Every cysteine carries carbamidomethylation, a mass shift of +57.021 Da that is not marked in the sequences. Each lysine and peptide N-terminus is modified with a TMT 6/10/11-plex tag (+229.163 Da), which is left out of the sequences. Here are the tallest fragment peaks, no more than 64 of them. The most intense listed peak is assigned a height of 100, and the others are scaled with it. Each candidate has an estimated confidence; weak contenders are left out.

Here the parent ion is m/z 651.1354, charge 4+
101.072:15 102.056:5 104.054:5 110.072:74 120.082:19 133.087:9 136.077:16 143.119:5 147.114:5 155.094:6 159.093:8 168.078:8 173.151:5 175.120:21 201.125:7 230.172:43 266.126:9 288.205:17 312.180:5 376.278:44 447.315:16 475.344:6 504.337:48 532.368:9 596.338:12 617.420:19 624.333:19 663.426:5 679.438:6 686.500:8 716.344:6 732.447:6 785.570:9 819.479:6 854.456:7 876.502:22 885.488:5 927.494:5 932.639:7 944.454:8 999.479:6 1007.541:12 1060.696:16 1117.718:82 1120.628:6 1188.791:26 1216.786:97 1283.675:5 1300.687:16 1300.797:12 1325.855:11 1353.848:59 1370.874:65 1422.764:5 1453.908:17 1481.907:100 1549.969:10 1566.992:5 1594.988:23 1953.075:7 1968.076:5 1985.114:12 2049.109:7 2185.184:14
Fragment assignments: 101.072 imm(Q); 104.054 imm(M); 110.072 imm(H); 120.082 imm(F); 230.172 intact tag; 266.126 int(HQ); 376.278 y(1); 447.315 y(2); 504.337 y(3); 617.420 y(4); 686.500 b(2); 732.447 y(5); 785.570 b(3); 819.479 y(6); 876.502 y(7); 932.639 b(4); 1007.541 y(8); 1060.696 b(5); 1117.718 b(6); 1120.628 y(9); 1188.791 a(7); 1216.786 b(7); 1325.855 a(8); 1353.848 b(8); 1453.908 a(9); 1481.907 b(9); 1566.992 a(10); 1594.988 b(10); 1968.076 b(14)-17; 1985.114 b(14)
Plausible peptides: {"KVVFQGVHQLMGSDIGAK": 0.99}
Modified residues: only the fixed ones; Formula: C109[13C]12H200N27[15N]3O30S; Matched intensity: 70%; Bond coverage: 16 of 17; Organism: Cupriavidus necator

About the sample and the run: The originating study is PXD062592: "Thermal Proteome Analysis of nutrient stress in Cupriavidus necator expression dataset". The sample comes from Cupriavidus necator H16. Conditions of this sample: strain: H16; material: cells. Proteolysis was carried out with trypsin. The instrument was Q Exactive. Fragment peaks have been charge-reduced to 1+ wherever their charge could be determined.